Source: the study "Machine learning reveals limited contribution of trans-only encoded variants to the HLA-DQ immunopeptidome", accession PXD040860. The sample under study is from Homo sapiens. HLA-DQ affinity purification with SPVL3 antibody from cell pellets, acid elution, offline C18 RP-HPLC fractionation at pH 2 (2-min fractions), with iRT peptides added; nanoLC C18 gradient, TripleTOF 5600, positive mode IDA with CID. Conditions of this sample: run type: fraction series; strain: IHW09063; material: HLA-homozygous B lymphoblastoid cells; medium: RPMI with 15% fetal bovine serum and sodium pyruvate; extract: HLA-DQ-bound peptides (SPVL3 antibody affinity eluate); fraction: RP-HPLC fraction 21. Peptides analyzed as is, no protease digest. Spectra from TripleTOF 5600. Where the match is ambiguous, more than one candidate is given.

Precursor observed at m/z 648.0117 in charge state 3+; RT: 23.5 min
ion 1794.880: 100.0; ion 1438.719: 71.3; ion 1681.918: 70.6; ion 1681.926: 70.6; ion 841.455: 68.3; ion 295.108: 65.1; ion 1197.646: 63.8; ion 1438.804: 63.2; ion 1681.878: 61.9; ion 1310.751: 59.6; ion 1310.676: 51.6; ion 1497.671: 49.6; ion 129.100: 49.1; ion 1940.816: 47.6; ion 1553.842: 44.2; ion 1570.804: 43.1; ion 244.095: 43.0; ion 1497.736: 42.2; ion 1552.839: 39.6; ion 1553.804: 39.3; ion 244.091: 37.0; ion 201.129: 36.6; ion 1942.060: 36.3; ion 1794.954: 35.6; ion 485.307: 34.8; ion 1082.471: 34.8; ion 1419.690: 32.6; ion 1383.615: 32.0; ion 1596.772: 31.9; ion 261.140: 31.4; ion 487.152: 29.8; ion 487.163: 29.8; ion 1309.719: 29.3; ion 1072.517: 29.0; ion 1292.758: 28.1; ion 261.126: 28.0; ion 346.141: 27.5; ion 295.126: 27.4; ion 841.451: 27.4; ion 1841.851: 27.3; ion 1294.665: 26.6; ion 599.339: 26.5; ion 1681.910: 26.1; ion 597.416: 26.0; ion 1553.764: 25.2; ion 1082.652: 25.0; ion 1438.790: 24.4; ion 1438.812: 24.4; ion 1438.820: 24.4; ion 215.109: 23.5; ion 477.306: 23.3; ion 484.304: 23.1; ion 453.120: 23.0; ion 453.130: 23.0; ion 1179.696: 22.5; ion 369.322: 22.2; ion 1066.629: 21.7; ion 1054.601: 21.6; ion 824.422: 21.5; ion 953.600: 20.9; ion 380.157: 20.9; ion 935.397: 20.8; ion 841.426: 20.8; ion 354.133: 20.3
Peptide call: KQVKIDQIEDLQDQLE
Confidence in the match: 99%
Other candidates: n/a
Mods: none
Chemical formula: C83H140N22O31
Mass error: +4.0 ppm
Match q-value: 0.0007
Protein: Charged multivesicular body protein 5 (CHMP5, Q9NZZ3)
Observed mass: 1941.013 Da
Order taken from the database: K1-I5, D6-I8
Peaks accounted for:
  261.14 y2 +LE
  597.42 b5
  953.60 b8 +DQI
  477.31 b8++
  1082.65 b9 +E
  1197.65 b10 +D
  599.34 b10++
  1310.75 b11 +L
  1438.79 b12 +Q
  1553.80 b13 +D
  1681.88 b14 +Q
  841.45 b14++
  1794.95 b15 +L
  1179.70 b10-H2O
  1292.76 b11-H2O
  1942.06 parent